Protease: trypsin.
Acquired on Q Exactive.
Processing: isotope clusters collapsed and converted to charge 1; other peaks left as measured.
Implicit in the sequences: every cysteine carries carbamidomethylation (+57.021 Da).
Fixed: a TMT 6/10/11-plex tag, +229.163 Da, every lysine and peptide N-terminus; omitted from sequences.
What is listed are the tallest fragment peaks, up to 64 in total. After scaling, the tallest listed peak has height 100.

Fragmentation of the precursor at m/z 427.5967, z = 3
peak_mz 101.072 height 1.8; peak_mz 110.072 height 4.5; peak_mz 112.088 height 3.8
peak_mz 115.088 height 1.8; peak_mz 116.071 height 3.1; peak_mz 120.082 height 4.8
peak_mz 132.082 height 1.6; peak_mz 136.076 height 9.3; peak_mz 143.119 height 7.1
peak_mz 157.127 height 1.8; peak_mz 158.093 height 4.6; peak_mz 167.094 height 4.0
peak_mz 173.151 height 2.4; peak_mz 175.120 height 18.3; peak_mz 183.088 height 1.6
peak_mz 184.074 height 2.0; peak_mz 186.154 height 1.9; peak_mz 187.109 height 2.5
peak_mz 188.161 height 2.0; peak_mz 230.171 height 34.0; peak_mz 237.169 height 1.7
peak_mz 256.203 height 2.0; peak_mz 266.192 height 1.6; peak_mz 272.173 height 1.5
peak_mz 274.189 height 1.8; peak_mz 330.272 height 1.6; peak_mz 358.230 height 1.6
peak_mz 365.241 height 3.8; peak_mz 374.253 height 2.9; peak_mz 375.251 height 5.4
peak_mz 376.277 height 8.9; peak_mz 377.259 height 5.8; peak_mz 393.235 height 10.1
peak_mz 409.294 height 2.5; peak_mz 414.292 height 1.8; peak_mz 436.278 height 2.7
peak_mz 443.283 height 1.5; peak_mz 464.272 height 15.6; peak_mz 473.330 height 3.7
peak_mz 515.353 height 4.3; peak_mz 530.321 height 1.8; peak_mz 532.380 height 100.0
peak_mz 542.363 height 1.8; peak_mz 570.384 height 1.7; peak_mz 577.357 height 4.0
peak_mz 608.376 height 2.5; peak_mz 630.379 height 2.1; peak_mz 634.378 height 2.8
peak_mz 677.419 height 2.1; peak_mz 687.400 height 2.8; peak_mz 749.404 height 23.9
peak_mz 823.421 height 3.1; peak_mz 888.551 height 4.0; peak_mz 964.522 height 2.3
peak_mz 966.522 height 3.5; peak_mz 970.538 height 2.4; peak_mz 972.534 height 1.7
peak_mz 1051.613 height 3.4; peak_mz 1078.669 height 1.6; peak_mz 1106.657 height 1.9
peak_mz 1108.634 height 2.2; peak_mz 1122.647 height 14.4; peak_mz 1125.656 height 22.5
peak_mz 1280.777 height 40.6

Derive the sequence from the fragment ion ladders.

Converting the precursor at m/z 427.5967 (3+) to neutral mass gives 1279.768 Da.

With water plus a proton (19.018) as the starting point, the y ladder from the C-terminus reads:
y1 175.120: +156.102 = R
y2 532.380: +357.260 = K(+229.16)
y 888.551: +356.171 = residues not identified by this step
Going from the last y ion to the whole peptide (MH+): 392.22 = Y with the terminal +229.16

Take a proton (1.007) as the start and read the b series from the N-terminus:
b1 393.235: +392.228 = Y with the terminal +229.16
b2 464.272: +71.037 = A
b3 577.357: +113.085 = L/I
b4 634.378: +57.021 = G
b5 749.404: +115.026 = D
b6 1106.657: +357.253 = K(+229.16)
MH+ - H2O - last b ion: 156.11 = R

The assignment is YALGDKR, and calculation gives its mass as 1279.765 Da. Telling L from I takes more than these masses.

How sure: very high, 99%
Fragment annotation:
- y2, 532.380
- parent, 1280.777
- cleaved tag, 230.171
- b5, 749.404
- y1, 175.120
- b2, 464.272
- b1, 393.235
- imm Y, 136.076
- y1-NH3, 158.093
- y2-NH3, 515.353
- y6, 888.551
- b3, 577.357
- imm R-NH3, 112.088
- a1, 365.241
- y4-NH3, 687.400
- b4, 634.378
- a2, 436.278
- y3-NH3, 630.379
- b6, 1106.657
- a6, 1078.669